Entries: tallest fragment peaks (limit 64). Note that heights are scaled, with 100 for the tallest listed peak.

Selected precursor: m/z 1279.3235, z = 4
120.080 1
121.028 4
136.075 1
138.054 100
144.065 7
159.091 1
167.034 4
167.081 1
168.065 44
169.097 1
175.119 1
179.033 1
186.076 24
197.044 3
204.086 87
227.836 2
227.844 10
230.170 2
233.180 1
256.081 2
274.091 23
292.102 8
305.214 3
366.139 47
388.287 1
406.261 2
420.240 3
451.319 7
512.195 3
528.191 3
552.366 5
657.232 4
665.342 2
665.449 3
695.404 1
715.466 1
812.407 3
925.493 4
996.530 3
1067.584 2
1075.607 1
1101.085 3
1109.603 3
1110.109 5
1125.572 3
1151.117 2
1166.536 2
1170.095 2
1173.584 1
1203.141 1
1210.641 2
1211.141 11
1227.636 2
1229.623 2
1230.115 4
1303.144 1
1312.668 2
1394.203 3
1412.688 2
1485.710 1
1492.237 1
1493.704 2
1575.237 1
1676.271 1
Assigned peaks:
451.319  y1 +K(+304.21)
552.366  y2 +T
665.449  y3 +I
420.240  b1 +(+304.21)-D
665.342  b4 +ASS
812.407  b5 +F
925.493  b6 +L
996.530  b7 +A
1125.572  b8 +E
138.054  HexNAc fragment oxonium
144.065  HexNAc fragment oxonium
168.065  HexNAc-2H2O oxonium
186.076  HexNAc-H2O oxonium
204.086  HexNAc oxonium
274.091  NeuAc-H2O oxonium
292.102  NeuAc oxonium
366.139  HexHexNAc oxonium
512.195  HexHexNAcFuc oxonium
528.191  Hex2HexNAc oxonium
657.232  HexHexNAcNeuAc oxonium
1109.603  Y0^2+
1211.141  Y1^2+
1312.668  Y2^2+
120.080  imm(F)
159.091  imm(W)
305.214  intact tag
1110.109  Y0^2+ isotope
ID: (+304.21)-DASSFLAEWQNITK(+304.21) with an N-glycan of about 2895 Da, composition not settled, taking the precursor as the M+1 isotope peak, probability 90%
Measured neutral mass: 5113.265 Da

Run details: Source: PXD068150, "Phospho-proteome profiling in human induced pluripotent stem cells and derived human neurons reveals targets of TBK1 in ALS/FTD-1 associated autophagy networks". Derived from Homo sapiens. Enzymatic digestion was performed using trypsin. Fragmentation technique: HCD.